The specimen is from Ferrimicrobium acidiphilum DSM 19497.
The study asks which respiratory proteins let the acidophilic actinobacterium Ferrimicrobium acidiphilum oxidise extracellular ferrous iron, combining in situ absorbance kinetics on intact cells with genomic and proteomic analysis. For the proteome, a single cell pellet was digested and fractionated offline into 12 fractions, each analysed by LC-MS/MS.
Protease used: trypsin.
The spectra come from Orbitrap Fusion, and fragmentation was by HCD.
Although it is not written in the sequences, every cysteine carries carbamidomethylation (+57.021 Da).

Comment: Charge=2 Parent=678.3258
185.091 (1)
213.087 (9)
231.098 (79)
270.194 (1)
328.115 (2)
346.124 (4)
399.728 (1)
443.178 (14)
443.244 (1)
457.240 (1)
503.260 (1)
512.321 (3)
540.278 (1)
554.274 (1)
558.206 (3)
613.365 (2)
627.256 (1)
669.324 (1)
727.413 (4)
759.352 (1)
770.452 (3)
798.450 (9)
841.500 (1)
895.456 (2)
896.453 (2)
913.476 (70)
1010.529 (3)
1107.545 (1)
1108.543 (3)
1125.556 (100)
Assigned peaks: 213.087: y2-H2O | 231.098: y2 | 270.194: b2 | 328.115: y3-H2O | 346.124: y3 | 399.728: b7^2 | 443.178: y4 | 457.240: b8^2 | 512.321: b4 | 554.274: b10-H2O^2 | 558.206: y5 | 613.365: b5 | 669.324: parent-H2O^2 | 727.413: b6 | 770.452: a7 | 798.450: b7 | 896.453: b8-NH3 | 913.476: b8 | 1010.529: b9 | 1107.545: b10-H2O | 1125.556: b10
Suggested sequence: IRIETNADPDPD
Estimated confidence: very high, 99%
Mods: none
Precursor mass error: +0.4 ppm
Explained intensity: 96%
Species: Ferrimicrobium acidiphilum
Precursor neutral mass: 1354.637 Da
Termini: one end was not made by the enzyme